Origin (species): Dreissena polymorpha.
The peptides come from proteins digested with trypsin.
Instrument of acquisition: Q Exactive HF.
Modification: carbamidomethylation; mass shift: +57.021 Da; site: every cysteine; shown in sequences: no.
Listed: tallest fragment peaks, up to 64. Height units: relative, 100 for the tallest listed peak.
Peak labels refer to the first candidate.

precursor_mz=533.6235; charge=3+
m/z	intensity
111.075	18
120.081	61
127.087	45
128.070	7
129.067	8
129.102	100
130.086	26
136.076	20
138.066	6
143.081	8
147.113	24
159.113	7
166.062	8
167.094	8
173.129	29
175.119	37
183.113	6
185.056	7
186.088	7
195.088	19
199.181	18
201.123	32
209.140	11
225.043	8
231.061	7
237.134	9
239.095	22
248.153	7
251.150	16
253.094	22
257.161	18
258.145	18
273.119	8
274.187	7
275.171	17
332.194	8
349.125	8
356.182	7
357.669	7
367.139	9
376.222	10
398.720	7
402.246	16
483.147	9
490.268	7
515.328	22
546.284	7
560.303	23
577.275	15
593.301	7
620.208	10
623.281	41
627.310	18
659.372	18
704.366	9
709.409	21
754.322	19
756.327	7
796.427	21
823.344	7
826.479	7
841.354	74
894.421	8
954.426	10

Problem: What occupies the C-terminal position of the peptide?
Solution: K (lysine).

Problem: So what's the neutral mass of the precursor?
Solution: The neutral mass is 1597.849 Da, from (m/z − 1.00728) × 3.

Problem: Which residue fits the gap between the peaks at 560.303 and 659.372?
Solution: The spacing comes out at 99.069. That corresponds to valine (V), residue mass 99.068.

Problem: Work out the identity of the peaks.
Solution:
147.113: y1
275.171: y2
332.194: y3
560.303: y5
659.372: y6
796.427: y7
398.720: y7^2+
593.301: b5
129.102: y1-H2O
130.086: y1-NH3
257.161: y2-H2O
258.145: y2-NH3
199.181: a2

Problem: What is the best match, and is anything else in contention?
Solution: IIHDNPIHVVEGQK, probability 90%

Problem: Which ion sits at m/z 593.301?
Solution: The peak at m/z 593.301 is the ion b5, which here means the first 5 residues (IIHDN), charge 1+.

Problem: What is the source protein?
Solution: Calx-beta domain-containing protein (DPMN_106530, A0A9D4K552), residues 872 to 885.

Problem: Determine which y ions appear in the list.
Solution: y1, y2, y3, y5, y6 and y7.